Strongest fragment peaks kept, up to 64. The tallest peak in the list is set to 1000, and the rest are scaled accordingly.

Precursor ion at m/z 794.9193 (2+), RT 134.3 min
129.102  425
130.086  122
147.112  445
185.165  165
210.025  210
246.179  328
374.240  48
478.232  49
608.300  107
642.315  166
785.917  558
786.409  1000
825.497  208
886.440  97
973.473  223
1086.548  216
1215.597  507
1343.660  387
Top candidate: QLREDLMSIEQVK, probability 99%
Modifications: none
Molecular formula: C67H117N19O23S
Calculated mass: 1587.8290 Da
Mass error: -3.1 ppm
Matched intensity: 89%
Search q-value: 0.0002
Observed mass: 1587.824 Da
Residues the ladder does not order: Q1-D5, L6-M7
Interpreted peaks:
y1	147.112
y2	246.179
y3	374.240
b5	642.315
b7	886.440
b8	973.473
b9	1086.548
b10	1215.597
b10²⁺	608.300
b11	1343.660
y1-H2O	129.102
y1-NH3	130.086
b8-H2O²⁺	478.232
precursor-H2O²⁺	785.917
precursor-NH3²⁺	786.409

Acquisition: Taxon: Pseudomonas putida KT2440. Sample details: strain: PaW85 (KT2440 isogenic); material: whole cells; genotype: wild type; medium: M9 glucose + casamino acids; time: mid-log phase. Enzymatic digestion was performed using trypsin. Which instrument? LTQ Orbitrap XL.